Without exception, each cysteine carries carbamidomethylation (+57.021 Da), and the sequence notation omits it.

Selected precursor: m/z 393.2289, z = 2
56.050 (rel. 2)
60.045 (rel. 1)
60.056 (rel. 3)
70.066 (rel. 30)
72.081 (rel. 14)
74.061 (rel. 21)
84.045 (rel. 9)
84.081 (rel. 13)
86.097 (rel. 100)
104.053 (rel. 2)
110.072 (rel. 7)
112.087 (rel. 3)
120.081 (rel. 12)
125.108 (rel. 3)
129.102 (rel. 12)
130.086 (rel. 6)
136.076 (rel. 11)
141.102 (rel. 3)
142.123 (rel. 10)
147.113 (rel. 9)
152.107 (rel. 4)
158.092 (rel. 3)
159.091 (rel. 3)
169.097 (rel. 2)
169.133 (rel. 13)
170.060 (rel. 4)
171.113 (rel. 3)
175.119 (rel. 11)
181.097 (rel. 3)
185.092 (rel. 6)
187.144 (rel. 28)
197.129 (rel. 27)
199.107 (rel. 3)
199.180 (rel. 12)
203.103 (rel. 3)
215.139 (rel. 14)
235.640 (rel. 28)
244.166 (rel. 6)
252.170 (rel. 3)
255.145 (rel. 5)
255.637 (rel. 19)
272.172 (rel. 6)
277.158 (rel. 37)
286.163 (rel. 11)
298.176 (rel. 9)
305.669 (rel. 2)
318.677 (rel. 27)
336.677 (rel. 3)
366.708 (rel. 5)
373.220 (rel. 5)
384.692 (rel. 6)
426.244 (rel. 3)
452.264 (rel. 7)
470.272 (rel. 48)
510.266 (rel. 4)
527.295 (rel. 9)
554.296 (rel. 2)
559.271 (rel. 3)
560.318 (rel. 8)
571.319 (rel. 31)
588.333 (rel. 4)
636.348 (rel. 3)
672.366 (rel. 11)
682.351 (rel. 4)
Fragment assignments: immonium P 70.066, immonium T 74.061, immonium L/I 86.097, immonium R-NH3 112.087, y1-NH3 158.092, int. TP-CO 171.113, y1 175.119, int. TP-H2O 181.097, int. TT-H2O 185.092, a2 187.144, b2-H2O 197.129, int. TP 199.107, int. TT 203.103, b2 215.139, y4^2+ 235.640, y2-NH3 255.145, y2 272.172, y5-H2O^2+ 277.158, y5^2+ 286.163, b3-H2O 298.176, y3 373.220, y4-H2O 452.264, y4 470.272, y5-NH3 554.296, y5 571.319, y6 672.366
Possible sequences:
#1 LTTPTPR 99%
PTMs: none
Mass error: -1.3 ppm
Matched intensity: 63%
Bonds covered: 6 of 6
Order not shown by the fragments: none

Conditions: Sample from Methylocystis hydrogenophila. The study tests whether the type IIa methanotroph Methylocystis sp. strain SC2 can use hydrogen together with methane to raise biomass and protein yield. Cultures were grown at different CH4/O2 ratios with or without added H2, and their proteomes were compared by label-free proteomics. Experimental condition: strain: SC2; material: cells. Peptides were produced with trypsin as the protease. MS used: Q Exactive.